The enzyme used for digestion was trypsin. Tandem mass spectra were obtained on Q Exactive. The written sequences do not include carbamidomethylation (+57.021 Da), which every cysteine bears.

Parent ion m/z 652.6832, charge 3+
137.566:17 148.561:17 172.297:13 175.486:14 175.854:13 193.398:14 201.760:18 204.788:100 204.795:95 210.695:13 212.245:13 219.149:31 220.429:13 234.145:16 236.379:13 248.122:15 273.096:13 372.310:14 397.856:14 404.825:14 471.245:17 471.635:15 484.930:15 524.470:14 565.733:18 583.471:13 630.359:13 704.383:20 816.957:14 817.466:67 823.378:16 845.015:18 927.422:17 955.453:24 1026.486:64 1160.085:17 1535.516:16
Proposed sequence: VFLEHEAEAIIDELLSK - 90%
Mods: none
Molecular formula: C89H142N20O29
Monoisotopic mass: 1955.0252 Da
Mass error: +1.3 ppm
Backbone bonds with an ion: 5 of 16
Matched peaks:
a2 219.149
y2 234.145
IIDE internal 471.245
y6 704.383
y7 817.466
b8 955.453
b9 1026.486